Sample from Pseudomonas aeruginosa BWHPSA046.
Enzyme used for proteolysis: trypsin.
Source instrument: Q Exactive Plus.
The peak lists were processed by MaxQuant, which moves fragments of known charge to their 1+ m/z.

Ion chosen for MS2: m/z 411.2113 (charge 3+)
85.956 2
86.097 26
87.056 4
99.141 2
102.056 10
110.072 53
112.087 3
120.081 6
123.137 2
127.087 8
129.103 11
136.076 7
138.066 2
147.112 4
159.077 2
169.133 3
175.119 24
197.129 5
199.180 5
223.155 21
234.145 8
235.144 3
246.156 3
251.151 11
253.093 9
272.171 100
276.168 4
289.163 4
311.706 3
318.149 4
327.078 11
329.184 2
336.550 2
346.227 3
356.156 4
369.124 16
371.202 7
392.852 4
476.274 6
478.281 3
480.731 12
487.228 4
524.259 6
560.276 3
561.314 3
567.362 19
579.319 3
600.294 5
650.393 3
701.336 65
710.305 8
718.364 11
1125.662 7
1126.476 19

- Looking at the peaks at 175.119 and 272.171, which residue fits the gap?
  The gap equals 97.052 and corresponds to proline (P), which has a residue mass of 97.053.

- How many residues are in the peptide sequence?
  A total of 10 residues.

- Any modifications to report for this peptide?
  No, there is none to report.

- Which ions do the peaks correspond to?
  86.097 is immonium L/I | 87.056 is immonium N | 102.056 is immonium E | 110.072 is immonium H | 112.087 is immonium R-17 | 175.119 is y1 | 223.155 is a2 | 251.151 is b2 | 253.093 is int. HD | 272.171 is y2 | 318.149 is y5-18^2 | 329.184 is int. INT | 346.227 is b3-18 | 478.281 is b4 | 480.731 is b8^2 | 524.259 is y4 | 561.314 is b5-18 | 579.319 is b5

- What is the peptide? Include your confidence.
  1) HIINTEHDPR | 0.99